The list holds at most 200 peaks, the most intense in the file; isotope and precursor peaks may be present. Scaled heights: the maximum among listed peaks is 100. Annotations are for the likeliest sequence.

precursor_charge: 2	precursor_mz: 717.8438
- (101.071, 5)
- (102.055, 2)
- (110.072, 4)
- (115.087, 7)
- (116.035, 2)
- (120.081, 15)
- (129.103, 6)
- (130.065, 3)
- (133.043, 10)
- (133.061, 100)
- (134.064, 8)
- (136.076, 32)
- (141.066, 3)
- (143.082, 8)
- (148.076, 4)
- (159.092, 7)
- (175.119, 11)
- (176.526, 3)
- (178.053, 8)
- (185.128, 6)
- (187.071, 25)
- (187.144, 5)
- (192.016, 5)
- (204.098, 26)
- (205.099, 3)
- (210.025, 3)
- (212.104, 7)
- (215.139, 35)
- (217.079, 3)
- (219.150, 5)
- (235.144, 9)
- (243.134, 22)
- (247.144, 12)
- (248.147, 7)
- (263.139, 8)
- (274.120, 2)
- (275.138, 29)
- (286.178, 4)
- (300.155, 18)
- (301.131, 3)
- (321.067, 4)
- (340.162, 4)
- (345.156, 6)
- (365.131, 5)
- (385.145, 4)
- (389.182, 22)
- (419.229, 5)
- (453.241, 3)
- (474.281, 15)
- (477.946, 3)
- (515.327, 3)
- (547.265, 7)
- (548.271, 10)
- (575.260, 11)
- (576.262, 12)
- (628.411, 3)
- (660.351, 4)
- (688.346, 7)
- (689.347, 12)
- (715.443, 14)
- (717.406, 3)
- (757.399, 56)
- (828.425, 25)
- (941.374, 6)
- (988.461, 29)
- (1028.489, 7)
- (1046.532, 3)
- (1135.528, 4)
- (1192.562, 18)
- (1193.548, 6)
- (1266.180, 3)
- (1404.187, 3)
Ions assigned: y1 +R at 175.119 | y3 +WL at 474.281 | y5 +AD at 660.351 | y6 +P at 757.399 | y7 +A at 828.425 | y8 +C[+57.0215] at 988.461 | y9 +F at 1135.528 | y10 +G at 1192.562 | b2 +IE at 243.134 | b3 +G at 300.155 | a2 at 215.139 | immonium E at 102.055 | immonium F at 120.081 | immonium C(cam) at 133.043 | immonium W at 159.092
Peptide candidates:
1. IEGFC[+57.0215]APADWLR (0.99)
Calculated monoisotopic mass: 1433.6762 Da
Bonds covered: 8 of 11
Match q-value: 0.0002
Order not shown by the fragments: I1-E2, A8-D9, W10-L11

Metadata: Protease used: trypsin. Mass spectrometer used: Orbitrap Fusion. Fragments with a clear isotope pattern were recalculated as singly charged ions.